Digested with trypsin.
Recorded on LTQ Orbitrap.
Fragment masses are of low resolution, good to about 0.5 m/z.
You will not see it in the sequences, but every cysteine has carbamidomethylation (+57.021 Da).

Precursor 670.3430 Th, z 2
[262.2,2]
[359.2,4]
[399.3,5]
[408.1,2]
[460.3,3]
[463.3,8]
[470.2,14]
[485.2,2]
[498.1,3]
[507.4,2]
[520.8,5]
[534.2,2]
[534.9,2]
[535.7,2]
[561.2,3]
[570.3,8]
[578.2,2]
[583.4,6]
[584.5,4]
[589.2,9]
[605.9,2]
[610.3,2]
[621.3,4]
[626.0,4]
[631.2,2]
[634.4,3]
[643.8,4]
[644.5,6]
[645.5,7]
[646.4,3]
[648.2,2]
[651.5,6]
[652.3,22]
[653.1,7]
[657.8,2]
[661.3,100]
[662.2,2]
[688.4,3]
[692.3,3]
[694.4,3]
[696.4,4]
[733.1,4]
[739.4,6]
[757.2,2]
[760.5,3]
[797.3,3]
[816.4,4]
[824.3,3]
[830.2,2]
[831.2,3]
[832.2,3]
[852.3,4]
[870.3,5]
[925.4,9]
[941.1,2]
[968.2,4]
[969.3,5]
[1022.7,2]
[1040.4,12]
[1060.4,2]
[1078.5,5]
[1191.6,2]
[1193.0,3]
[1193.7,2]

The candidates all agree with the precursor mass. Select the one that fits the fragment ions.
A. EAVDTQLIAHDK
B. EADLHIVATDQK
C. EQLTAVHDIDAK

A, EAVDTQLIAHDK. Match counts for b and y ions: 18 for A, 4 for B and 7 for C.

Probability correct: 99%
Fragment matches: 661.3 prec-H2O 2+, 470.2 y4, 1040.4 y9, 925.4 y8, 570.3 y10 2+, 463.3 y8 2+, 739.4 b7-H2O, 583.4 y5, 870.3 b8, 399.3 y3, 1078.5 b10, 696.4 y6, 852.3 b8-H2O, 498.1 b5-H2O, 824.3 y7, 757.2 b7, 262.2 y2, 1060.4 b10-H2O